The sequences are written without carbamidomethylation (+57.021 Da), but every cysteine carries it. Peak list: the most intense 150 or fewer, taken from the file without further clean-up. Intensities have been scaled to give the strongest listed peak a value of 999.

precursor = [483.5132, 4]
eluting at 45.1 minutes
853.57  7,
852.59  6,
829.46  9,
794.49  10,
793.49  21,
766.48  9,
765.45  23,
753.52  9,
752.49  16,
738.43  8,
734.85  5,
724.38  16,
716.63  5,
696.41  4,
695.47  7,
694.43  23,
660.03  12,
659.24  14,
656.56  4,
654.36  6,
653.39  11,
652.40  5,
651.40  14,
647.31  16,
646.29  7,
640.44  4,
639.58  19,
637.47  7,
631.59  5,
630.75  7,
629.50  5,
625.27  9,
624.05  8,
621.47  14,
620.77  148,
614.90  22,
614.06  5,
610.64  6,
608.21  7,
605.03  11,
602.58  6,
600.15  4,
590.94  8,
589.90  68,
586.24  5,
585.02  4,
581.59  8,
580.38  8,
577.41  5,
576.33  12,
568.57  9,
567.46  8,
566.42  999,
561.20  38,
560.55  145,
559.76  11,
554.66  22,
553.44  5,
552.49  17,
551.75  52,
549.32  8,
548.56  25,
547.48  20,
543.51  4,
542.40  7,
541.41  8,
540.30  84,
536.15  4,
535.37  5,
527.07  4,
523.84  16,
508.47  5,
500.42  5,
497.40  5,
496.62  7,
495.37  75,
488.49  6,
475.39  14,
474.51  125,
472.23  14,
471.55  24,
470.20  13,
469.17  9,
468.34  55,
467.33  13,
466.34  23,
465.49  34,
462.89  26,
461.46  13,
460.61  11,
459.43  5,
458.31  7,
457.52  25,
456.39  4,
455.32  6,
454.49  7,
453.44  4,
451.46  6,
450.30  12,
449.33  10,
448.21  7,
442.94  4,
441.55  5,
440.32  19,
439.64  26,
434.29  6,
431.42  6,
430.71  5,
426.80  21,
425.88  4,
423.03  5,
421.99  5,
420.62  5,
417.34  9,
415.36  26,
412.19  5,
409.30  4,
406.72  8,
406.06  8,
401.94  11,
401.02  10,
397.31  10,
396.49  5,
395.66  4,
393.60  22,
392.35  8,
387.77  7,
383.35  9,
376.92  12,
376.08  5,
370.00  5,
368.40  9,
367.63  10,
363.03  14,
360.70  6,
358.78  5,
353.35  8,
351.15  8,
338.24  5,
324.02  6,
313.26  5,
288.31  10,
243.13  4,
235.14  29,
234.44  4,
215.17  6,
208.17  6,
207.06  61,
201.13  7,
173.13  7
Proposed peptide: AYGAHNNTLGATLAGEVK[Label:13C(6)15N(2)]K[Label:13C(6)15N(2)] - 0.99
PTMs: a heavy SILAC label on K18 and a heavy SILAC label on K19; Calculated monoisotopic mass: 1930.0243 Da; Error: -0.3 ppm; Bonds covered: 4 of 18; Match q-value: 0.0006; From protein: Oligopeptidase F (NWMN_0870, A0A0H3KBV6); Taxon: Staphylococcus aureus; Order not fixed by the main ion series: G3-T8, G10-K19
Assignments:
- a2, 207.06
- b2, 235.14
- b8(2+), 415.36
- y10(2+), 495.37
- y11(2+), 551.75
- y17-H2O(3+), 560.55
- y17(3+), 566.42
- y18(3+), 620.77

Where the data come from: organism=Staphylococcus aureus subsp. aureus str. Newman. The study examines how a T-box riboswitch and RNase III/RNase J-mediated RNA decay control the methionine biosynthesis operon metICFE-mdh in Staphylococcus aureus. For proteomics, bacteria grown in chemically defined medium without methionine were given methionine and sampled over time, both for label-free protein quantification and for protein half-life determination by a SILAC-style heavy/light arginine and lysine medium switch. Cleavage enzyme: trypsin. Fragmented using CID. The fragment scans are low resolution (about ±0.5 m/z).